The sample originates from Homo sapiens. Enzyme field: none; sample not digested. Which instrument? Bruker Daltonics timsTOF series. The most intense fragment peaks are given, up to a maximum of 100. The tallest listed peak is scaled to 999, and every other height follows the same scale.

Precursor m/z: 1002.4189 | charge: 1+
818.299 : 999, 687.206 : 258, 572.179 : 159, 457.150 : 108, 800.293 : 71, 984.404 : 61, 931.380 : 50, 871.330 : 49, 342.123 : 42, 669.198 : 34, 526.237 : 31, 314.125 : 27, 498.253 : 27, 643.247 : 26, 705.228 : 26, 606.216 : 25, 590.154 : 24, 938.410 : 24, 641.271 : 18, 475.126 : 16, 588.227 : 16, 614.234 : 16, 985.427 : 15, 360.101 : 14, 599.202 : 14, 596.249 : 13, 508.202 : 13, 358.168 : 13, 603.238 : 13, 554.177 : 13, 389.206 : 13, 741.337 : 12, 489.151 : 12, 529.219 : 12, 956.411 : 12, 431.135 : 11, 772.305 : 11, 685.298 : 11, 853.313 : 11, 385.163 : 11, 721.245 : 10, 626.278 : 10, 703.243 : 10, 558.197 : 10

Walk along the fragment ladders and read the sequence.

Precursor m/z 1002.4189 at 1+ works out to 1001.412 Da neutral mass.

The y ladder begins at 19.018 (water plus a proton) and is read from the C-terminus:
y 606.216: +587.198 = a gap, left open
y 721.245: +115.029 = D
y 818.299: +97.054 = P
y 931.380: +113.081 = L/I
Subtract the last y ion from the whole peptide (MH+): 71.04 = A

b series, read from the N-terminus, starting from a proton (1.007):
b 526.237: +525.230 = a gap, left open
b 641.271: +115.034 = D
b 871.330: +230.059 = a mass that would fit D + D
Last b -> MH+ - H2O (whole peptide): 113.08 = L/I

Joining the ladders at b 526.237 and y 606.216: 129.03 = E

Result: ALPDED[230.059 Da]L, incomplete where a mass is shown. Leu and Ile weigh the same, so both are written L.

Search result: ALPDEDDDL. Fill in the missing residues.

DD accounts for the 230.059 gap (calc. 230.054).
Total: 1001.419 Da calculated, 1001.412 Da from the precursor.

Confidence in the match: 99%
Peak assignments: 342.123 -> internal-PDE | 360.101 -> internal-DED | 457.150 -> internal-PDED | 475.126 -> internal-DEDD | 498.253 -> a5 | 526.237 -> b5 | 572.179 -> internal-PDEDD | 606.216 -> y5 | 641.271 -> b6 | 687.206 -> internal-PDEDDD | 703.243 -> y6-H2O | 721.245 -> y6 | 800.293 -> y7-H2O | 818.299 -> y7 | 853.313 -> b8-H2O | 871.330 -> b8 | 931.380 -> y8 | 984.404 -> parent-H2O